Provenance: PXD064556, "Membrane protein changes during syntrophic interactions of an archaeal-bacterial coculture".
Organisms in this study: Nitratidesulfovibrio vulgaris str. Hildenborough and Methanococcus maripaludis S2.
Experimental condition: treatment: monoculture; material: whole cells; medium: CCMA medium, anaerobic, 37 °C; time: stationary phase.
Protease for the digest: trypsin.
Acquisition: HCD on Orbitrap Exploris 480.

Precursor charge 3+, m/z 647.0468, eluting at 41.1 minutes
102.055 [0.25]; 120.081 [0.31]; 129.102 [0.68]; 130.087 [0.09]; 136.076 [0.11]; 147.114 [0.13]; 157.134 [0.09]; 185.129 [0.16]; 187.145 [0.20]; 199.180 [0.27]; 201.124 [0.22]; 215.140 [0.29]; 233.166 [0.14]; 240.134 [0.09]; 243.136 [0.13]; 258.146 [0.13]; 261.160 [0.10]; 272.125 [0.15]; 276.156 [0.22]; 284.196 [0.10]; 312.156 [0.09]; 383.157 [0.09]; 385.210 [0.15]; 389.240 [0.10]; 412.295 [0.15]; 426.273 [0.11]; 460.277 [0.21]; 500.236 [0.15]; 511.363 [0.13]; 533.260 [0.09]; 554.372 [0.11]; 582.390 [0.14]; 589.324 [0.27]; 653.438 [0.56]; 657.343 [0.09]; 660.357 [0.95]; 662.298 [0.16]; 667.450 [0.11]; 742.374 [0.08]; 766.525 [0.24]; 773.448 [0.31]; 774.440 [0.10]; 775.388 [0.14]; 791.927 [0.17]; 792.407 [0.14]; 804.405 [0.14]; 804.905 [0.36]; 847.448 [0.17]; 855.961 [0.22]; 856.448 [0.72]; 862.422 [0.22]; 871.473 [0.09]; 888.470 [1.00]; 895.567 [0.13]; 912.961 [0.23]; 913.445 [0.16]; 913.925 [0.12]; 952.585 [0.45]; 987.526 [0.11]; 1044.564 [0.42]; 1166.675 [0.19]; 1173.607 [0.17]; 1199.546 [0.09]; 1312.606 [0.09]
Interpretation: VKALVAALEGVDIAEAIEK
Estimated confidence: secure, 99%
Mods: none | Molecular formula: C87H151N21O28 | Matched intensity: 59% | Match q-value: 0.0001 | From protein: Large ribosomal subunit protein P1 (P1, Q6M0L2) | Residues: 38-56 | Neutral mass: 1938.119 Da | Residues the ladder does not order: V1-L4
Ion assignments: 147.114 y1; 276.156 y2; 389.240 y3; 460.277 y4; 589.324 y5; 660.357 y6; 773.448 y7; 888.470 y8; 987.526 y9; 1044.564 y10; 1173.607 y11; 412.295 b4; 511.363 b5; 582.390 b6; 653.438 b7; 766.525 b8; 895.567 b9; 952.585 b10; 1166.675 b12; 129.102 y1-H2O; 130.087 y1-NH3; 258.146 y2-H2O; 157.134 AL-CO internal; 185.129 AL internal; 215.140 LE-CO internal; 243.136 LE internal; 272.125 GVD internal; 284.196 ALV internal; 385.210 AALE internal; 102.055 imm E